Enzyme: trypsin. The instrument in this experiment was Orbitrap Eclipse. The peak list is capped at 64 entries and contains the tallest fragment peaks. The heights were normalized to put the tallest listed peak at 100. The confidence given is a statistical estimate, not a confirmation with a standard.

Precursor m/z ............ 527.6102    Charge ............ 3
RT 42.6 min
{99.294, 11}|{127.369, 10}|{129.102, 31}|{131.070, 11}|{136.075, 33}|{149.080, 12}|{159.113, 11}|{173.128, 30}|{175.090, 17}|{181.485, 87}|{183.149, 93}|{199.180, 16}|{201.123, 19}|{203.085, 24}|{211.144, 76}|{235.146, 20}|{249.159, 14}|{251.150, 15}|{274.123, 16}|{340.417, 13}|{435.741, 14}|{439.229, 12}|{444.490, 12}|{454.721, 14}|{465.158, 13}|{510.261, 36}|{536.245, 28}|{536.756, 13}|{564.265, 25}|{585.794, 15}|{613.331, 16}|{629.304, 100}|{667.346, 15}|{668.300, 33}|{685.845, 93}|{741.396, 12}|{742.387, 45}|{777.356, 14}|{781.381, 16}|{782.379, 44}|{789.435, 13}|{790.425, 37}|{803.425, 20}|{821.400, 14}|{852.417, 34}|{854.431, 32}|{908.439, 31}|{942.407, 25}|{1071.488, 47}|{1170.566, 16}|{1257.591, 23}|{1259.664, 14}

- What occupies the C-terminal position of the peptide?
  Lysine (K)

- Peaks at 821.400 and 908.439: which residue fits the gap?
  Spacing 87.039 -> serine (S), residue mass 87.032.

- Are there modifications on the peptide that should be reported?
  The answer is no.

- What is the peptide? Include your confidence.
  PLISVYSEKGESSGK (99%)

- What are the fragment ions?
  y6 = 564.265 | y8 = 821.400 | y9 = 908.439 | y9^2 = 454.721 | y10 = 1071.488 | y10^2 = 536.245 | y11 = 1170.566 | y11^2 = 585.794 | y12 = 1257.591 | y12^2 = 629.304 | y13^2 = 685.845 | y14^2 = 742.387 | b2 = 211.144 | y1-H2O = 129.102 | y6-NH3^2 = 274.123 | a2 = 183.149 | int. IS-CO = 173.128 | int. IS = 201.123 | Imm-Y = 136.075

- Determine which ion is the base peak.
  m/z 629.304 = y12^2; the last 12 residues (SVYSEKGESSGK), charge 2+.

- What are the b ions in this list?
  b2.